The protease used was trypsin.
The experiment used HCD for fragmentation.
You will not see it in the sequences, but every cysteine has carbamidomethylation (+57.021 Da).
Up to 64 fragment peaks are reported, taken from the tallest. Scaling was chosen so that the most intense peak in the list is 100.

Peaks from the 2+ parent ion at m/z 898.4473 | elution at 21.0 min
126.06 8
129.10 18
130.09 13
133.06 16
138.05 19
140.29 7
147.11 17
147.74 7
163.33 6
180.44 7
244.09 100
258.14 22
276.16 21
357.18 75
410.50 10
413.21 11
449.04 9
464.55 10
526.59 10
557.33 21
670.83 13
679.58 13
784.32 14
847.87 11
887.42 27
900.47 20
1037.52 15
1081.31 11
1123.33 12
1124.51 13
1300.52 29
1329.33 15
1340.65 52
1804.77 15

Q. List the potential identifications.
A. DQLVSSEHQQSPAIEK
Estimated probability: 99%
Alternatives: none in contention

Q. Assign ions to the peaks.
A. 129.10 y(1)-18 | 130.09 y(1)-17 | 147.11 y(1) | 244.09 b(2) | 258.14 y(2)-18 | 276.16 y(2) | 357.18 b(3) | 557.33 y(5) | 670.83 y(12)^2 | 900.47 y(8) | 1340.65 y(12)

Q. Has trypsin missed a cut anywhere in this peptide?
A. No.

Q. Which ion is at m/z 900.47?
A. m/z 900.47 = y(8); the last 8 residues (QQSPAIEK), charge 1+.